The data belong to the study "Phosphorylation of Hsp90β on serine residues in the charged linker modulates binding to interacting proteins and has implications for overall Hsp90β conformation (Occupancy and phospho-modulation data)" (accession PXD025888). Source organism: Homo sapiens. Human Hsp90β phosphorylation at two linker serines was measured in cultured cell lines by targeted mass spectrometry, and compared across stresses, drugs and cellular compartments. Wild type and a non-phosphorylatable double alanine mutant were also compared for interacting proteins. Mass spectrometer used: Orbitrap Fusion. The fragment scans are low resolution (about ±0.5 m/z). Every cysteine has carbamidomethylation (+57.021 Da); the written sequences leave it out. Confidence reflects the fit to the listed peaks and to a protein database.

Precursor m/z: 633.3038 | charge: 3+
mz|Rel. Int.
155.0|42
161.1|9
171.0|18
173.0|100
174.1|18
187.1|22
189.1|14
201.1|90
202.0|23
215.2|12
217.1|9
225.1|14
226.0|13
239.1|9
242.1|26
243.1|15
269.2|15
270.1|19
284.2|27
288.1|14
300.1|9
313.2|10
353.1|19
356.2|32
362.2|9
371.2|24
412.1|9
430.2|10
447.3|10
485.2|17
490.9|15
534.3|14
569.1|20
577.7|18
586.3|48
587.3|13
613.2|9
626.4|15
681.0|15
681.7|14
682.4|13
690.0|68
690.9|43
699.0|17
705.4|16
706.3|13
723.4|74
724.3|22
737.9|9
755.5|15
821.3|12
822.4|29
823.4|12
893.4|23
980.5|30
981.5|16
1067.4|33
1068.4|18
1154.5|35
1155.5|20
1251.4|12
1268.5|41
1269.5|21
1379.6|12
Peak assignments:
y1 +K(+8.01)	155.0
y2 +N	269.2
y3 +S	356.2
y4 +E	485.2
y5 +T	586.3
y6 +H	723.4
y6^2+	362.2
y7 +V	822.4
y8 +A	893.4
y8^2+	447.3
y9 +S	980.5
y9^2+	490.9
y10 +S	1067.4
y10^2+	534.3
y11 +S	1154.5
y11^2+	577.7
y12 +N	1268.5
y13^2+ +Q	699.0
y14^2+ +L	755.5
b2 +AE	201.1
b3 +S	288.1
y6-18	705.4
y13-17	1379.6
y13-18^2+	690.0
b3-18	270.1
b4-18	371.2
a2	173.0
y5 isotope	587.3
y6 isotope	724.3
y7 isotope	823.4
y9 isotope	981.5
y10 isotope	1068.4
y11 isotope	1155.5
y12 isotope	1269.5
Likeliest peptide: AESTLQNSSSAVHTESNK(+8.01) - 0.99
Mods: a heavy SILAC label on K18
Formula: C69[13C]6H124N22[15N]2O33
Share of listed intensity explained: 68%
Source protein: WD repeat-containing protein 76 (WDR76, Q9H967)
Protein's organism: Homo sapiens
Residues the ladder does not order: A1-E2